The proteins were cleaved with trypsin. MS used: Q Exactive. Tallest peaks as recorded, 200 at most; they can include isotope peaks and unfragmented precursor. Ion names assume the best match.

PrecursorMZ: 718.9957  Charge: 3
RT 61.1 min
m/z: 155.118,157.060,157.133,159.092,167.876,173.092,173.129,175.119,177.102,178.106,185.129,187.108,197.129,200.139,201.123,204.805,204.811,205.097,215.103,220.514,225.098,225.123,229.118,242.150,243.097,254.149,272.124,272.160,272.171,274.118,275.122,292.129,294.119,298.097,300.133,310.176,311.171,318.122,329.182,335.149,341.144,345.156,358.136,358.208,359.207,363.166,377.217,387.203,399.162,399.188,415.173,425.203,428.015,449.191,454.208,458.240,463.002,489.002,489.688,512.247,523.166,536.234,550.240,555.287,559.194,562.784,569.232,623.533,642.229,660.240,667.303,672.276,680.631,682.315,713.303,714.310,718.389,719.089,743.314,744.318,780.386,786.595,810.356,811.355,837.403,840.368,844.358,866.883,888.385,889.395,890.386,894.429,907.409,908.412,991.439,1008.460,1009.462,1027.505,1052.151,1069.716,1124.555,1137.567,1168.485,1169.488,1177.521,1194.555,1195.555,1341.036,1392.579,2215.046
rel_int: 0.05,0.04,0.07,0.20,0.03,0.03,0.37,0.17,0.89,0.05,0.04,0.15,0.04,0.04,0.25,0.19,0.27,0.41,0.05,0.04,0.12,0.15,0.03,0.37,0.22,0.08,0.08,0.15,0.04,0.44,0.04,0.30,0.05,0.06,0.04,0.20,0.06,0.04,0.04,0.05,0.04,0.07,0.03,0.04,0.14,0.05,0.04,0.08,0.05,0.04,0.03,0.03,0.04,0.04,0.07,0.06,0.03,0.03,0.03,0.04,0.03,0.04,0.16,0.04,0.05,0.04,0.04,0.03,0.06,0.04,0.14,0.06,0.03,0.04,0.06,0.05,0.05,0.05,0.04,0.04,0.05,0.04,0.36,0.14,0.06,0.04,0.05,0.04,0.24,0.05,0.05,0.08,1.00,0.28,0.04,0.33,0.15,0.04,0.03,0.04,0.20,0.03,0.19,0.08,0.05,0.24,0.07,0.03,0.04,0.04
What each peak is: 175.12: y1, 335.15: y2, 449.19: y3, 225.10: y3²⁺, 550.24: y4, 713.30: y5, 810.36: y6, 907.41: y7, 454.21: y7²⁺, 1008.46: y8, 1168.49: y9, 1392.58: y11, 840.37: y14²⁺, 205.10: b2, 292.13: b3, 318.12: y2-NH3, 890.39: y7-NH3, 991.44: y8-NH3, 866.88: y15-H2O²⁺, 274.12: b3-H2O, 387.20: b4-H2O, 458.24: b5-H2O, 177.10: a2, 157.13: int IA-CO, 173.13: int SI-CO, 185.13: int IA, 201.12: int SI, 254.15: int SIA-H2O, 272.16: int SIA, 298.10: int HC[Carbamidomethyl], 399.16: int SSSH, 178.11: a2 M+1, 275.12: b3-H2O M+1, 714.31: y5 M+1, 811.36: y6 M+1, 908.41: y7 M+1, 1009.46: y8 M+1, 1169.49: y9 M+1
Proposed peptide: GFSIAISSSHC[Carbamidomethyl]TPPYTNC[Carbamidomethyl]R, very high, 99%
Modifications: carbamidomethylation on C11 and carbamidomethylation on C18; Monoisotopic mass: 2153.9623 Da; Mass error: +1.4 ppm; Explained intensity: 56%; Backbone bonds with an ion: 13 of 18; Observed mass: 2153.965 Da